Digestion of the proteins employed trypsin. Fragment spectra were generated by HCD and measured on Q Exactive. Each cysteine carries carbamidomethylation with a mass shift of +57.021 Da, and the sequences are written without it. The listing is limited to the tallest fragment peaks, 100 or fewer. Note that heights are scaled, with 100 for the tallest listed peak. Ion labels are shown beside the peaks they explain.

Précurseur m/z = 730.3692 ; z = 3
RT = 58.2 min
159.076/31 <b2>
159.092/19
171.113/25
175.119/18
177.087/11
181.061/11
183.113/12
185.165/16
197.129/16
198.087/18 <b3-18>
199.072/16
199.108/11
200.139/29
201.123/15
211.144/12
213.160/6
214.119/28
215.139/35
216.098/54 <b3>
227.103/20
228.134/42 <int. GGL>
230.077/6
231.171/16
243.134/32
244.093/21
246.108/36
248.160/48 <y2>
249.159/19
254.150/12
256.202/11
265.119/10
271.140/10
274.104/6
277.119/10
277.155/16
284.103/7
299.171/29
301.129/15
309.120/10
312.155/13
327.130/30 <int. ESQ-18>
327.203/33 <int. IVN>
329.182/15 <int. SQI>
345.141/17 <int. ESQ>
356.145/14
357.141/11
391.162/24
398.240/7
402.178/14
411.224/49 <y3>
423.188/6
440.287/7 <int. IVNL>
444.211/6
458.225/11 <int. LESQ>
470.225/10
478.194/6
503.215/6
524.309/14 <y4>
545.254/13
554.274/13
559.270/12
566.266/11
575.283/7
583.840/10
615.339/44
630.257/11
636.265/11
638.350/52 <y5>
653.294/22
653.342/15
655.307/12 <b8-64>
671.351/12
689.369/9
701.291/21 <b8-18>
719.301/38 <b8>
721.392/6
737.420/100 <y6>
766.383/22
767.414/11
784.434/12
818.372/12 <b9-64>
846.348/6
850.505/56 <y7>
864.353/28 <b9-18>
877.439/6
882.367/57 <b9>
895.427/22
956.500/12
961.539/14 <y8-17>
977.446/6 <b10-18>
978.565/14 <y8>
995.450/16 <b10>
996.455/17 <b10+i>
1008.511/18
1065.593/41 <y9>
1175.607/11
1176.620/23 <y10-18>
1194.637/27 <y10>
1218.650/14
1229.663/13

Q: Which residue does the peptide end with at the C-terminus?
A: K, lysine.

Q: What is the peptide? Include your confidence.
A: ASGM[+15.9949]GGLEYLESQIVNLYTK
Posterior probability: 99%

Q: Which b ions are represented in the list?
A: b2, b3, b8, b9 and b10.